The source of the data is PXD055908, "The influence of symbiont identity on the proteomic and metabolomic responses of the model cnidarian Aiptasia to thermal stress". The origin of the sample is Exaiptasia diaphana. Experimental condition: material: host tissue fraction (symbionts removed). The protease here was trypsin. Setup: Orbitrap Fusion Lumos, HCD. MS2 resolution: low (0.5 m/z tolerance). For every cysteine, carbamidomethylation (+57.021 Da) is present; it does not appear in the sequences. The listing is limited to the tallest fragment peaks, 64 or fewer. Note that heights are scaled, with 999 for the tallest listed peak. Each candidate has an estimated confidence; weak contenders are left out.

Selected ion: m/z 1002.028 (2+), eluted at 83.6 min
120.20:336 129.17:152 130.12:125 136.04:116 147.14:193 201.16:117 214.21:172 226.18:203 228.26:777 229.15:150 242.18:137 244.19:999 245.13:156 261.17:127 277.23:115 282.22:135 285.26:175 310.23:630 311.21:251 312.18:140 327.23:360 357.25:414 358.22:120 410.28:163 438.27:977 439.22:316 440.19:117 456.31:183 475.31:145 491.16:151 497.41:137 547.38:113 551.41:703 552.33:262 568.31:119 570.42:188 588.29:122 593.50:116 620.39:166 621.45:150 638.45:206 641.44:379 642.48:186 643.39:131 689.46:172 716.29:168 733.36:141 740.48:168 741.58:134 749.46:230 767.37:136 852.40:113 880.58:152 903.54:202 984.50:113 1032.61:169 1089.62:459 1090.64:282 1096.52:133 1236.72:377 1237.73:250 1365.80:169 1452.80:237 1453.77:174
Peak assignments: y1 +K 147.14 | y2 +P 244.19 | y3 +L 357.25 | y4 +V 456.31 | y5 +N 570.42 | y6 +A 641.44 | y7 +V 740.48 | y8 +Y 903.54 | y9 +E 1032.61 | y10 +G 1089.62 | y11 +F 1236.72 | y12 +E 1365.80 | y13 +S 1452.80 | b3 +[Gln->pyro-Glu]-QVV 310.23 | b4 +Q 438.27 | b5 +L 551.41 | b6 +S 638.45 | b7 +E 767.37 | y1-H2O 129.17 | y2-H2O 226.18 | b6-H2O 620.39 | b7-H2O 749.46 | a3 282.22 | a4 410.28 | immonium F 120.20 | immonium Y 136.04 | y3 iso1 358.22 | b4 iso1 439.22 | b5 iso1 552.33 | y6 iso1 642.48 | y10 iso1 1090.64 | y11 iso1 1237.73 | y13 iso1 1453.77
Proposed sequence: [Gln->pyro-Glu]-QVVQLSEFGEYVANVLPK - 99%
Share of listed intensity explained: 65%
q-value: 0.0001